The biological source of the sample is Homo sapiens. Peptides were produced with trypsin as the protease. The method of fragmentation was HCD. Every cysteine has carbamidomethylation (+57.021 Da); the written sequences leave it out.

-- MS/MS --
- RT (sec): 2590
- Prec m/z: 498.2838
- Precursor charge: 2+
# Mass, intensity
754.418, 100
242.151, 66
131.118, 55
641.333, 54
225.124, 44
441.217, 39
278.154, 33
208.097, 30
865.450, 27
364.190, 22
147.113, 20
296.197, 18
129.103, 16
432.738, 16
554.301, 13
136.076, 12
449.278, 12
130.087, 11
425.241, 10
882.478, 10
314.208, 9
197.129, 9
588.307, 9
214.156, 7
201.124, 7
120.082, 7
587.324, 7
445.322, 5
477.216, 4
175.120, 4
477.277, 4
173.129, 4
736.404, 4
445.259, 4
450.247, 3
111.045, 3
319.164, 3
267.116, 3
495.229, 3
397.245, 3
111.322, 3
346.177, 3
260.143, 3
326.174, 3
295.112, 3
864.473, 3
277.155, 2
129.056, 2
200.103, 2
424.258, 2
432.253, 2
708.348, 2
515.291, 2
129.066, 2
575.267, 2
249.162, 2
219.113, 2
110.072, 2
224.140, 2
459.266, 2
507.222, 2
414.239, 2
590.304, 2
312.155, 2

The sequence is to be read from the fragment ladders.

Precursor neutral mass is 994.553 Da (m/z 498.2838, charge state 2+).

y fragments, read from the C-terminus, starting with one water and one proton (19.018):
y1 147.113: +128.095 = K
y2 278.154: +131.041 = M
y3 441.217: +163.063 = Y
y4 554.301: +113.084 = L/I
y5 641.333: +87.032 = S
y6 754.418: +113.085 = L/I
y7 882.478: +128.060 = Q
What is left from the last y ion to MH+: 113.08 = L/I

The peptide assignment is LQLSLYMK, for which the calculated mass is 994.552 Da. The mass differences alone cannot distinguish L from I.

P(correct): 99%
Fragment ions: {"y1+": 147.113, "y2+": 278.154, "y3+": 441.217, "y4+": 554.301, "y5+": 641.333, "y6+": 754.418, "y7+": 882.478, "b2+": 242.151, "y1-H2O+": 129.103, "y1-NH3+": 130.087, "y2-H2O+": 260.143, "y6-H2O+": 736.404, "y7-H2O+": 864.473, "y7-NH3+": 865.450, "y7-H2O++": 432.738, "b2-H2O+": 224.140, "b2-NH3+": 225.124, "b4-H2O+": 424.258, "b4-NH3+": 425.241, "a2+": 214.156, "int. LS-CO": 173.129, "int. LS": 201.124, "int. LY-CO": 249.162, "int. YM-CO": 267.116, "int. LY": 277.155, "int. YM": 295.112, "int. LSL-H2O": 296.197, "int. LSL": 314.208, "int. SLY-H2O": 346.177, "int. SLY": 364.190, "int. SLYM": 495.229, "imm(Y)": 136.076}